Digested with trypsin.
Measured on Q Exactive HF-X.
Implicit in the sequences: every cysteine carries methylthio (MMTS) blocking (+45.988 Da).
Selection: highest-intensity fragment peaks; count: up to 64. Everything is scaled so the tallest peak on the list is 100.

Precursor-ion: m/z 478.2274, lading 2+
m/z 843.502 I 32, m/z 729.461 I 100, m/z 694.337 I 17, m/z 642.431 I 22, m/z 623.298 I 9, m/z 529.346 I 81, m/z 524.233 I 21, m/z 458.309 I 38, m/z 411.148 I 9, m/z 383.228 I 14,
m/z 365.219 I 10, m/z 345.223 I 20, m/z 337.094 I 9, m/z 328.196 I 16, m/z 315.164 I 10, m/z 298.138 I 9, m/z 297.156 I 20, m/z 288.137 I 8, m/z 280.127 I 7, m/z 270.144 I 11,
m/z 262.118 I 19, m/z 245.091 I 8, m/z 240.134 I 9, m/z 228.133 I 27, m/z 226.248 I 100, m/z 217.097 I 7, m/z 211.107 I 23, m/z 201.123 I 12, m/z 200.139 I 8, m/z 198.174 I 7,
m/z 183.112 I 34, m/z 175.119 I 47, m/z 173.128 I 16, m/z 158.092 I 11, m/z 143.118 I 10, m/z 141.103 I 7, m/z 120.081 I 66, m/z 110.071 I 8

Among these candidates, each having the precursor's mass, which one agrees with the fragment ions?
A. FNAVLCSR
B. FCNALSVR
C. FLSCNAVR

A
Matching the b and y ions to the spectrum gives 6 for A, 1 for B and 2 for C.

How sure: 99%
Fragment annotation:
* 175.12 = y1
* 411.15 = y3
* 524.23 = y4
* 623.30 = y5
* 694.34 = y6
* 262.12 = b2
* 158.09 = y1-NH3
* 245.09 = b2-NH3
* 120.08 = imm(F)